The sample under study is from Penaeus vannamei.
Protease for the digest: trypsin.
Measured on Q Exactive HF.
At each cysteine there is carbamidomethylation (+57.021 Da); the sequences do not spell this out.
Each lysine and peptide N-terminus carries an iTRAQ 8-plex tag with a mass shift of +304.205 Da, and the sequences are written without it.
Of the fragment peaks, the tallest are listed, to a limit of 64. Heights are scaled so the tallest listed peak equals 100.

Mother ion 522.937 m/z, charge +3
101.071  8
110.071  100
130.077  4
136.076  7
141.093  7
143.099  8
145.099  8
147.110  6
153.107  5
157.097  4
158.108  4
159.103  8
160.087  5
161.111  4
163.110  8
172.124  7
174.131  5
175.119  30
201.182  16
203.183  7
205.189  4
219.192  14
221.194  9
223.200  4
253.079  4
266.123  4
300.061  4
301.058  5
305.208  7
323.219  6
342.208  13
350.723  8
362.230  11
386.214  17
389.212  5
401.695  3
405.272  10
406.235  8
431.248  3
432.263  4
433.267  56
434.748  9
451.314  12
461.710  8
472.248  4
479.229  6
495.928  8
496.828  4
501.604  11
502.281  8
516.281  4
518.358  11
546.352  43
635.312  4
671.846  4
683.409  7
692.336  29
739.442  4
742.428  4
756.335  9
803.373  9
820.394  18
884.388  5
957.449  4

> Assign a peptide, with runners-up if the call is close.
#1 GAIHQGYM[+15.9949]VDR, probability 99%

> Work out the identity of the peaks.
110.071 -> imm H, 433.267 -> b2, 546.352 -> b3, 175.119 -> y1, 692.336 -> y6-CH4SO, 820.394 -> y7-CH4SO, 342.208 -> b4²⁺, 362.230 -> b1, 518.358 -> a3, 501.604 -> parent-CH4SO³⁺, 405.272 -> a2, 756.335 -> y6, 434.748 -> b6²⁺, 406.235 -> b5²⁺, 101.071 -> imm Q, 305.208 -> whole tag, 683.409 -> b4, 136.076 -> imm Y, 884.388 -> y7, 389.212 -> y3, 635.312 -> y5-CH4SO, 472.248 -> y4-CH4SO, 516.281 -> b7²⁺, 266.123 -> internal-HQ, 957.449 -> y8-CH4SO

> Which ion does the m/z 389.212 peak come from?
m/z 389.212 represents y3, namely the last 3 residues (VDR), charge 1+.